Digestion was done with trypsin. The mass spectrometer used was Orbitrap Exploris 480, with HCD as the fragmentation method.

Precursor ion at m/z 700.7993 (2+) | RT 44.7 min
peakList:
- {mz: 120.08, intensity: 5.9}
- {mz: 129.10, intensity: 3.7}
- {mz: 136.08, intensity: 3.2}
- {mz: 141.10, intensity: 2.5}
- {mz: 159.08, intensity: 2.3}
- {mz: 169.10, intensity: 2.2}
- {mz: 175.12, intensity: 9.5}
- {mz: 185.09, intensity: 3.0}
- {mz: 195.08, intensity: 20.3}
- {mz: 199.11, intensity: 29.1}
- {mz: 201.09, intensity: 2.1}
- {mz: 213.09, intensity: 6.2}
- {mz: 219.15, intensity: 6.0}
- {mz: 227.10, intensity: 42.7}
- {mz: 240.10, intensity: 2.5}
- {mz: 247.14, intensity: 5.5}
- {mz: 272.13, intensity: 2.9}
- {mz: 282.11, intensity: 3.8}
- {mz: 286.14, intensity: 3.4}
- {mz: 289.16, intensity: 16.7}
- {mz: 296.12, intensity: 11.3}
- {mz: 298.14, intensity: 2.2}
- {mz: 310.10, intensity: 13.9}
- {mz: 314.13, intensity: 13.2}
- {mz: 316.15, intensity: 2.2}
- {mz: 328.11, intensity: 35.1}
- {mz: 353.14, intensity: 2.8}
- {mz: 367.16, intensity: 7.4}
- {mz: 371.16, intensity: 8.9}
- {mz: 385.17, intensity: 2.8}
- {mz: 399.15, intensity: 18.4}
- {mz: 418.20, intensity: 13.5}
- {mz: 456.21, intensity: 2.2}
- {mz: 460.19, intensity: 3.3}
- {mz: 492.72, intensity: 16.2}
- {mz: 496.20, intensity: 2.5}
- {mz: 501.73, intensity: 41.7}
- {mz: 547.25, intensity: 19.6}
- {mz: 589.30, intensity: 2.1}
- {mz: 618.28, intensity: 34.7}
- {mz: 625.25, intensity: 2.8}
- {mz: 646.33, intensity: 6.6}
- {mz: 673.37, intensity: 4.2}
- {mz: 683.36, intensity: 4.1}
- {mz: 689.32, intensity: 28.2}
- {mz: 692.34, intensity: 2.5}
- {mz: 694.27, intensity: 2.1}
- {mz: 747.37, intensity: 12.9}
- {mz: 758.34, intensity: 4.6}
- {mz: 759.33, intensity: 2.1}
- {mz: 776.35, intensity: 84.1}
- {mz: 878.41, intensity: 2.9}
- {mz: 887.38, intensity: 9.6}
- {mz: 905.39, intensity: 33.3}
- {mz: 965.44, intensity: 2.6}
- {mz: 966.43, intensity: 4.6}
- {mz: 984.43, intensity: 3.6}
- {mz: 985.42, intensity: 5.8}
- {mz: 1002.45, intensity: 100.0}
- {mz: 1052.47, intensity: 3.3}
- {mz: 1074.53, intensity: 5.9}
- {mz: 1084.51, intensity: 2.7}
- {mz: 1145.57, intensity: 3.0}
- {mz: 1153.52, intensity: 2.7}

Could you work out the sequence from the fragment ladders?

With m/z 700.7993 and charge 2+, the precursor has a neutral mass of 1399.584 Da.

In the y series, reading runs from the C-terminus and begins at water plus a proton (19.018):
y1 175.12: +156.10 = R
y2 289.16: +114.04 = N
y3 418.20: +129.04 = E
y4 547.25: +129.05 = E
y5 618.28: +71.03 = A
y6 689.32: +71.04 = A
y7 776.35: +87.03 = S
y8 905.39: +129.04 = E
y9 1002.45: +97.06 = P
Step from the last y ion to MH+: 398.14 = a stretch that the mass alone does not identify

Reading the b ions from the N-terminus, with a proton (1.007) as the start:
b2 213.09: +212.08 = possibly D + P
b3 328.11: +115.02 = D
b4 399.15: +71.04 = A
b5 496.20: +97.05 = P
b6 625.25: +129.05 = E

Together the steps give <gap 212.08>DAPESAAEENR, with each open stretch written as its mass.

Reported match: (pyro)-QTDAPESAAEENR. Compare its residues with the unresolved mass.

(pyro)-QT weighs 212.080, for the gap of 212.08.
Its calculated mass is 1399.585 Da, and the precursor gives 1399.584.

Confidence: 99%
Fragment annotation:
y9+ 1002.45
y7+ 776.35
internal PE 227.10
y9++ 501.73
b3+ 328.11
y5+ 618.28
y8+ 905.39
internal PE-CO 199.11
y6+ 689.32
b2-H2O+ 195.08
y4+ 547.25
b4+ 399.15
y2+ 289.16
y9-H2O++ 492.72
b3-H2O+ 310.10
y3+ 418.20
internal PES 314.13
internal PES-H2O 296.12
y8-H2O+ 887.38
y1+ 175.12
a4+ 371.16
b2+ 213.09
y9-NH3+ 985.42
y7-H2O+ 758.34
y9-H2O+ 984.43
a2+ 185.09
y2-NH3+ 272.13
internal TDAP 385.17
b6+ 625.25
b5+ 496.20
internal AP-CO 141.10
internal SA 159.08
internal AP 169.10
internal APE 298.14
internal PESAA 456.21
b7-H2O+ 694.27
y7-NH3+ 759.33
internal AE 201.09